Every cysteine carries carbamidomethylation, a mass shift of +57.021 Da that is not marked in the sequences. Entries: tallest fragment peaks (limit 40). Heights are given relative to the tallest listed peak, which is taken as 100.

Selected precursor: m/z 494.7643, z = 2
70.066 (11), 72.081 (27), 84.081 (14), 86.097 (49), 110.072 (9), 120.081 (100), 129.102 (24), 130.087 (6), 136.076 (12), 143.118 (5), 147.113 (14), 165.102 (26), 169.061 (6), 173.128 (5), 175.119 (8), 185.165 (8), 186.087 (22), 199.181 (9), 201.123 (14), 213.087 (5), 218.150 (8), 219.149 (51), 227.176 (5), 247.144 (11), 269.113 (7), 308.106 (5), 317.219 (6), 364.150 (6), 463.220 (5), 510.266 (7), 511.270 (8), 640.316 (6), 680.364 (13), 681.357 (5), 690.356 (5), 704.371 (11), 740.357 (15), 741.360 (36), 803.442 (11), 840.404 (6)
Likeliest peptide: GQVFEVGPR, probability 90%
Modified residues: none; Chemical formula: C44H69N13O13; Calculated mass: 987.5138 Da; Backbone bonds with an ion: 3 of 8; Protein: Mitogen-activated protein kinase (PSYICH_LOCUS8539, A0A9P0CZ28); Residues: 19-27; Protein's organism: Psylliodes chrysocephalus; Order taken from the database: G1-Q2, F4-P8
Peak identities:
immonium F: 120.081
immonium V: 72.081
b2: 186.087
immonium P: 70.066
y6: 704.371
y7: 803.442
y1: 175.119
b2-NH3: 169.061

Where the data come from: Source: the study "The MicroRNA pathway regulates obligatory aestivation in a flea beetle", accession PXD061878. The origin of the sample is Psylliodes chrysocephalus. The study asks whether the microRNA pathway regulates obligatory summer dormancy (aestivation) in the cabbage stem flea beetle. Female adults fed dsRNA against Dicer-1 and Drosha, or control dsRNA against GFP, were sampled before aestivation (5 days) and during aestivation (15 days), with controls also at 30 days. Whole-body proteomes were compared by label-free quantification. Experimental condition: material: whole body, adult females (pool of 4). enzyme=trypsin. Fragmentation: HCD; instrument: Q Exactive.